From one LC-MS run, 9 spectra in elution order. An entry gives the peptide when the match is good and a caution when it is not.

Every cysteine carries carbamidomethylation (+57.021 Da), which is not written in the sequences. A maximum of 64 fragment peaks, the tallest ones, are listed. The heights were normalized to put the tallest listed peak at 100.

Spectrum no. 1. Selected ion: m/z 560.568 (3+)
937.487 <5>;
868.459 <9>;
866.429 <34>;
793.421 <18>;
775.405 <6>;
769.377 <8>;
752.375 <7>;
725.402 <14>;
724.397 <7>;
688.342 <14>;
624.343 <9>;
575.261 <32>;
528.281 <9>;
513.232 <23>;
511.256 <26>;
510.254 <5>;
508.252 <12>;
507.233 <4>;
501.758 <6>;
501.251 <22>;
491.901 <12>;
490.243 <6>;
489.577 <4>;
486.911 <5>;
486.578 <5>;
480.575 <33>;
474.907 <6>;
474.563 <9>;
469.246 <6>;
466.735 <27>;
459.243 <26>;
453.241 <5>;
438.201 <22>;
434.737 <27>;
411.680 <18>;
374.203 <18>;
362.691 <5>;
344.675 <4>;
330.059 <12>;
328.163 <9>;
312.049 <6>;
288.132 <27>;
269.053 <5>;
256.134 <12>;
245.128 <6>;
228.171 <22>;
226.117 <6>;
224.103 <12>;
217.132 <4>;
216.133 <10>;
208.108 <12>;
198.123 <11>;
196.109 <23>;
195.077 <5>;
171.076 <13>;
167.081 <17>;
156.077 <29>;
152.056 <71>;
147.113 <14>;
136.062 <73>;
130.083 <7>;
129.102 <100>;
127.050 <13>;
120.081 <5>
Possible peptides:
1) TS(ph)PSKS(ph)PFLHSGM(ox)K - likely
2) TS(ph)PS(ph)KSPFLHSGM(ox)K - long shot
3) T(ph)SPSKS(ph)PFLHSGM(ox)K - long shot
Protein: AT-rich interactive domain-containing protein 1A (ARID1A, O14497)
Observed mass: 1678.682 Da
Peak labels under the best match: 147.11 is y1, 438.20 is y4, 575.26 is y5, 288.13 is y5^2, 688.34 is y6, 344.68 is y6^2, 466.74 is y8^2, 269.05 is b2, 129.10 is y1-18, 374.20 is y4-64, 256.13 is y5-64^2, 624.34 is y6-64, 434.74 is y8-64^2, 501.25 is y9-98^2, 171.08 is b2-98, 120.08 is immonium F

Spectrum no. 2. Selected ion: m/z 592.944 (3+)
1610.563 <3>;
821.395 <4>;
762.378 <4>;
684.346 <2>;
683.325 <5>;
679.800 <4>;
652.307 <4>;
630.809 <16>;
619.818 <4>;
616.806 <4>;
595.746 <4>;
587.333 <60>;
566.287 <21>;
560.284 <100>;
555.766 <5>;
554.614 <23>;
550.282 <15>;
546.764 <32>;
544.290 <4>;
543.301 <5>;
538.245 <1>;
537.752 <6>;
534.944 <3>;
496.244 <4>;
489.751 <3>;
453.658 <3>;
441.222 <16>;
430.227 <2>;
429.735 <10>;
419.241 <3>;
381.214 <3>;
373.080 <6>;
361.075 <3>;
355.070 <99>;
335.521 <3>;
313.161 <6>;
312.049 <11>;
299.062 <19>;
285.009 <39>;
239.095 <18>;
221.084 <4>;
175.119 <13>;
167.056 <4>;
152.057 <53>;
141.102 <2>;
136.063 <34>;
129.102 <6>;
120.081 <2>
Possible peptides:
1) RSS(ph)QPPADRDPAPFR - toss-up
2) RS(ph)SQPPADRDPAPFR - toss-up
Protein: Cleavage and polyadenylation specificity factor subunit 1 (CPSF1, Q10570)
Observed mass: 1775.810 Da
Peak labels under the best match: 175.12 is y1, 419.24 is y3, 587.33 is y5, 429.74 is y7^2, 619.82 is y11^2, 538.25 is b9^2, 595.75 is b10^2, 679.80 is b12^2, 684.35 is y6-18, 313.16 is b3-98, 441.22 is b4-98, 821.40 is b8-98, 546.76 is b10-98^2, 630.81 is b12-98^2, 560.28 is prec-98^3, 652.31 is PPADRD internal, 120.08 is immonium F

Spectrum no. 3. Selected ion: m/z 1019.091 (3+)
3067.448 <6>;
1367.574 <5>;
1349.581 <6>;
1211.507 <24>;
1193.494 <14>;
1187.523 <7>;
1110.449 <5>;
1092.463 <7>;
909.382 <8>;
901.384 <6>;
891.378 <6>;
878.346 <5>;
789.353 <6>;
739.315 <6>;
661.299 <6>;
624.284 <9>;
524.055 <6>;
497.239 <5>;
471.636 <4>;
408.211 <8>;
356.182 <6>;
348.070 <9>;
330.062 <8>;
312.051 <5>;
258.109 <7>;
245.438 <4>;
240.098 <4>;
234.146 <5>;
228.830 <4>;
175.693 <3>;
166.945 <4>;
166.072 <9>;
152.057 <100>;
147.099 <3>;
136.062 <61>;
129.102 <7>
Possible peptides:
1) SKENMAQESSIQEQGVTSNTS(ph)DSESSSK - toss-up
2) SKENMAQESSIQEQGVTSNT(ph)SDSESSSK - long shot
3) SKENMAQESSIQEQGVTS(ph)NTSDSESSSK - long shot
Observed mass: 3054.251 Da
Peak labels under the best match: 234.15 is y2, 408.21 is y4, 624.28 is y6, 739.32 is y7, 661.30 is b6, 789.35 is b7, 1092.46 is b10, 129.10 is y1-18, 909.38 is y9-98, 1110.45 is y11-98, 1211.51 is y12-98, 1367.57 is y14-98, 901.38 is b8-17, 1187.52 is b11-18

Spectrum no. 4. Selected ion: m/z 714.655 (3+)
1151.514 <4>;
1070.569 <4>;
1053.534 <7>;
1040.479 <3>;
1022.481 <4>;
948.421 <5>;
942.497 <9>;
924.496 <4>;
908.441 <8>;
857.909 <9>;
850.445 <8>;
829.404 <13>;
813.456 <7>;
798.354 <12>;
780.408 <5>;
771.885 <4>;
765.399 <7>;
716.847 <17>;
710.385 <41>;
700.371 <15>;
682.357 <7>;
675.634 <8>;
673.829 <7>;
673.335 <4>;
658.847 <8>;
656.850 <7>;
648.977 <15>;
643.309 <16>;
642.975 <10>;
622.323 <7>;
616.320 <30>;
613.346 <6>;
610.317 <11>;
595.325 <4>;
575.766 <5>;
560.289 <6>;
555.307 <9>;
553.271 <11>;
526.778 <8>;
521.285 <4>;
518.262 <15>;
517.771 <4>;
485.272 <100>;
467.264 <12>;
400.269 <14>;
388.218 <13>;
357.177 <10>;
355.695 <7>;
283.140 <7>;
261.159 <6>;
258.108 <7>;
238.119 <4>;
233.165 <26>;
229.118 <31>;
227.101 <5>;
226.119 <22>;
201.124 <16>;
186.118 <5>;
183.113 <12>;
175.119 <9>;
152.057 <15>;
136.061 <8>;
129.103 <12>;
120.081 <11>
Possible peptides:
1) LDTGPQSLS(ph)GKST(ph)PQPPSGK - long shot
2) LDTGPQSLS(ph)GKS(ph)TPQPPSGK - long shot
3) LDTGPQSLSGKS(ph)T(ph)PQPPSGK - long shot
4) LDTGPQS(ph)LSGKST(ph)PQPPSGK - long shot
Observed mass: 2140.943 Da
Peak labels under the best match: 388.22 is y4, 485.27 is y5, 710.39 is y7, 355.70 is y7^2, 229.12 is b2, 129.10 is y1-18, 467.26 is y5-18, 595.33 is y6-18, 673.34 is y13-98^2, 716.85 is y14-98^2, 829.40 is y16-98^2, 857.91 is y17-98^2, 908.44 is y18-98^2, 948.42 is y18-18^2, 201.12 is a2, 283.14 is GPQ internal

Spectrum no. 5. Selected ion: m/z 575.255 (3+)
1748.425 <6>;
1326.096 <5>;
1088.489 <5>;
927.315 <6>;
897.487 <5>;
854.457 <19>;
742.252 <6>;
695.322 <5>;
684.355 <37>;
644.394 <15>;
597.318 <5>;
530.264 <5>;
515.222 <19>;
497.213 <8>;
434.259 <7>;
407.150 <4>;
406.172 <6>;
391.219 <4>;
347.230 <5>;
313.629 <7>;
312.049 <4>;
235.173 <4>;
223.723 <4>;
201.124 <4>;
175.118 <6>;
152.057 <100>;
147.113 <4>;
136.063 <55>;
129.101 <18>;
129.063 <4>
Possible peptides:
1) RSSS(ph)DEQGLSYSSLK - long shot
2) RSS(ph)SDEQGLSYSSLK - long shot
3) RS(ph)SSDEQGLSYSSLK - long shot
Protein: Interleukin-1 receptor accessory protein (IL1RAP, Q9NPH3)
Observed mass: 1722.743 Da
Peak labels under the best match: 147.11 is y1, 347.23 is y3, 434.26 is y4, 597.32 is y5, 684.36 is y6, 854.46 is y8, 927.32 is b8, 129.10 is y1-18, 515.22 is b5-98

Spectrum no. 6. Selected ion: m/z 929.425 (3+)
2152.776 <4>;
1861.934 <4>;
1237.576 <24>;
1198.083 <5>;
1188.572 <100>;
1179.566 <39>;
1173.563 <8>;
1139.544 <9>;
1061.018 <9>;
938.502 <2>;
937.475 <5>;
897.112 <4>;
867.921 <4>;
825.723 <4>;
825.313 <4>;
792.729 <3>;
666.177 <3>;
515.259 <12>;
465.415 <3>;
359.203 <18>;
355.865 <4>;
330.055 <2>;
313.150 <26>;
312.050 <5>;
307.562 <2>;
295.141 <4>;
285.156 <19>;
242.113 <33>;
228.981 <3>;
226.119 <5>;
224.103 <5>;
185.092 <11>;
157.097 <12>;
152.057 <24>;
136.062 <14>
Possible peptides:
1) SPGAPSAGEAEARPSPSTTPLPDSS(ph)PSR - likely
2) SPGAPSAGEAEARPSPSTTPLPDS(ph)SPSR - long shot
Protein: NHS-like protein 1 (NHSL1, Q5SYE7)
Observed mass: 2785.253 Da
Peak labels under the best match: 359.20 is y3, 825.31 is y7, 185.09 is b2, 242.11 is b3, 313.15 is b4, 515.26 is y5-98, 937.48 is y9-98, 1061.02 is y21-98^2, 1188.57 is y24-98^2, 224.10 is b3-18, 295.14 is b4-18, 157.10 is a2, 285.16 is a4, 226.12 is PGA internal

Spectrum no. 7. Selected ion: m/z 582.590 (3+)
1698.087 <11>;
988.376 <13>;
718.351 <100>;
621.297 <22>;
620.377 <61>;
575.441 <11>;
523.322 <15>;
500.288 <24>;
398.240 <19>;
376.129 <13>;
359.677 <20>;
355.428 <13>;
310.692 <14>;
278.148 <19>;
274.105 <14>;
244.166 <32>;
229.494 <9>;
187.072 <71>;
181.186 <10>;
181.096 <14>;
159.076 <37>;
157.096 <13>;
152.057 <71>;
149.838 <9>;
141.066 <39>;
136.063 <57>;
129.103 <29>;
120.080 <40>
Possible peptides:
1) GESPPT(ph)PPGQPPIS(ph)PK - likely
2) GES(ph)PPTPPGQPPIS(ph)PK - long shot
Protein: Phosphatidylinositol 3,4,5-trisphosphate 5-phosphatase 1 (INPP5D, Q92835)
Observed mass: 1744.748 Da
Peak labels under the best match: 244.17 is y2, 621.30 is y5, 718.35 is y6, 359.68 is y6^2, 187.07 is b2, 274.11 is b3, 129.10 is y1-18, 157.10 is y3-98^2, 523.32 is y5-98, 620.38 is y6-98, 310.69 is y6-98^2, 500.29 is y10-98^2, 159.08 is a2, 376.13 is PPT(ph) internal

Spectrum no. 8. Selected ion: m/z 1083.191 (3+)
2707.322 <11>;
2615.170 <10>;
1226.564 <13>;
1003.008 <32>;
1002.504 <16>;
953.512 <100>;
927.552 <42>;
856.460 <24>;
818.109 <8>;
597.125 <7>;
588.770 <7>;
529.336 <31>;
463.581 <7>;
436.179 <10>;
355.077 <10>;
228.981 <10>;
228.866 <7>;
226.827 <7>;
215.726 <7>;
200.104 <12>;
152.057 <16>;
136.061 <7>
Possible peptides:
1) QATSTSGPASAVADPPS(ph)TEKEIDPTSIPTAIK - long shot
2) QATSTSGPASAVADPPST(ph)EKEIDPTSIPTAIK - long shot
Observed mass: 3246.551 Da
Peak labels under the best match: 529.34 is y5, 927.55 is y9, 1002.50 is y18^2, 200.10 is b2, 856.46 is y16-98^2, 953.51 is y18-98^2, 1226.56 is b14-18, 1003.01 is y18^2+i

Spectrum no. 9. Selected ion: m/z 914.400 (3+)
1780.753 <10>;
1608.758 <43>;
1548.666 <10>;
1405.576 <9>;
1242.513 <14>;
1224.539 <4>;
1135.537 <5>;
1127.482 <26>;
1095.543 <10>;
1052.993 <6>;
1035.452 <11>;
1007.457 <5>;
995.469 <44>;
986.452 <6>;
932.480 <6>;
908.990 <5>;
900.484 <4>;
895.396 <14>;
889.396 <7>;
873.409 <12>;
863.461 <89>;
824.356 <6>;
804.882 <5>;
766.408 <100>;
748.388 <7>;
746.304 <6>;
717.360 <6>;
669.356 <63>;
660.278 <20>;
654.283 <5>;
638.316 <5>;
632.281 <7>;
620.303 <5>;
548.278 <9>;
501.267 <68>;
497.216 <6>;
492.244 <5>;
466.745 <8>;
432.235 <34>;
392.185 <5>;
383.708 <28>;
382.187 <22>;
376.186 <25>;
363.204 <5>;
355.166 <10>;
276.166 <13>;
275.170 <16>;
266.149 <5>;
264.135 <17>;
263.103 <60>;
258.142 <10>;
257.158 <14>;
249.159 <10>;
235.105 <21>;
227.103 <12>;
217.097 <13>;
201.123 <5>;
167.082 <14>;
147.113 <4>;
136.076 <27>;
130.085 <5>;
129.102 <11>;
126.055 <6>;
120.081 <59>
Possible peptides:
1) FDIYDPFHPTDEAYS(ph)PPPAPEQK - near certain
Protein: Splicing factor, arginine/serine-rich 19 (SCAF1, Q9H7N4)
Observed mass: 2740.178 Da
Peak labels: 147.11 is y1, 275.17 is y2, 501.27 is y4, 669.36 is y6, 766.41 is y7, 383.71 is y7^2, 863.46 is y8, 432.24 is y8^2, 263.10 is b2, 376.19 is b3, 654.28 is b5, 1035.45 is b8, 1548.67 is b13, 129.10 is y1-18, 130.09 is y1-17, 258.14 is y2-17, 932.48 is y9-98, 466.75 is y9-98^2, 1095.54 is y10-98, 548.28 is y10-98^2, 746.30 is y13-17^2, 1608.76 is y15-98, 804.88 is y15-98^2, 873.41 is y16-98^2, 995.47 is y18-98^2, 1052.99 is y19-98^2, 1780.75 is b15-98, 235.11 is a2, 1007.46 is a8, 227.10 is PE internal, 266.15 is PPA internal, 363.20 is PPPA internal, 382.19 is PFH internal, 492.24 is PPAPE internal, 497.22 is DPFH internal, 620.30 is PPAPEQ internal, 120.08 is immonium F, 136.08 is immonium Y

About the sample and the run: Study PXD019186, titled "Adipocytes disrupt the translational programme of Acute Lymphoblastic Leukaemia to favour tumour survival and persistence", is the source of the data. The sample was sourced from Homo sapiens. The study asks how bone marrow adipocytes change the signalling of acute lymphoblastic leukaemia cells. Nalm-6 cells were co-cultured with 3T3-L1 adipocytes or pre-adipocytes for 24 or 72 h, then profiled by label-free phosphoproteomics. There were two biological replicates per condition, each injected twice. The sample: strain: Nalm-6; material: leukaemia cells isolated from co-culture; health: acute lymphoblastic leukaemia; medium: RPMI 1640 with 10% FBS; extract: phosphopeptides (TiO2 enrichment). The enzyme used for digestion was trypsin. Tandem mass spectra were obtained on Q Exactive.